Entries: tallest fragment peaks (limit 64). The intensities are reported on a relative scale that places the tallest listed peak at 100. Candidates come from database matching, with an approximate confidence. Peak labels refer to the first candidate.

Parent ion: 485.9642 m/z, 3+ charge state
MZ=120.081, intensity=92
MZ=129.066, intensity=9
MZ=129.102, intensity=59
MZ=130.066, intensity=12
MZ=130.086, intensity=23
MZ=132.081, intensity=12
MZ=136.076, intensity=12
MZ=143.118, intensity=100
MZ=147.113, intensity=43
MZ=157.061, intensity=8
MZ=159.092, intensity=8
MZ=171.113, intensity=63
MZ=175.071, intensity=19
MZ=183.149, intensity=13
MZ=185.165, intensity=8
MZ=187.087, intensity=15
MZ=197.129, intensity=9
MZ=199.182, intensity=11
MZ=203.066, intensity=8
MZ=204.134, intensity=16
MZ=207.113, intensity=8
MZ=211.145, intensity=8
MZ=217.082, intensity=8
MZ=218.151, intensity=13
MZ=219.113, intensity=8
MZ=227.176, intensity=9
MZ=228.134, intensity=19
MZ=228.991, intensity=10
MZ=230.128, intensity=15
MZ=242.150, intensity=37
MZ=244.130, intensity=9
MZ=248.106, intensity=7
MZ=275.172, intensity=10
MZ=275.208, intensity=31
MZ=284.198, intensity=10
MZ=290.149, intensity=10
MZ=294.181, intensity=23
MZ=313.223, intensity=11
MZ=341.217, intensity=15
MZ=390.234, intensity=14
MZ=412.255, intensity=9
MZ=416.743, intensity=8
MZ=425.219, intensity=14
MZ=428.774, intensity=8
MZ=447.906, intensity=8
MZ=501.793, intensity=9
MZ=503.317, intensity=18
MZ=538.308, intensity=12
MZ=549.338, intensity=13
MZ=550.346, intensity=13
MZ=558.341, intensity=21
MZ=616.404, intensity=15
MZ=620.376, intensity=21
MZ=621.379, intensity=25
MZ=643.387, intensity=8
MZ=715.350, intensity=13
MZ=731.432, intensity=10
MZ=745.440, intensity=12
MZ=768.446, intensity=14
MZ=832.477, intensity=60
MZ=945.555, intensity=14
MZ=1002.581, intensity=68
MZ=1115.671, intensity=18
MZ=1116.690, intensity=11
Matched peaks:
147.113: y1 +K
275.208: y2 +K
390.234: y3 +D
503.317: y4 +L
616.404: y5 +I
745.440: y6 +E
832.477: y7 +S
416.743: y7(2+)
945.555: y8 +I
1002.581: y9 +G
501.793: y9(2+)
1115.671: y10 +L
558.341: y10(2+)
643.387: y12(2+) +GL
171.113: b2 +VA
228.134: b3 +G
341.217: b4 +L
129.102: y1-H2O
130.086: y1-NH3
549.338: y10-H2O(2+)
143.118: a2
313.223: a4
129.066: int(AG)
199.182: int(LL-CO)
217.082: int(SE)
227.176: int(LL)
242.150: int(AGL)
244.130: int(DK)
284.198: int(GLL)
Possible identities:
1) VAGLLGISEILDKK (0.99)
Mods: none | Calculated mass: 1454.8708 Da | Observed mass: 1454.871 Da | Residues the ladder does not order: V1-A2

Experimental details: Experimental condition: organism: Metallosphaera javensis and Candidatus Micrarchaeota ARM-1; material: whole cells; treatment: co-culture with symbiont ARM-1. Digest: trypsin. Instrument: Orbitrap Exploris 480 (fragmentation by HCD).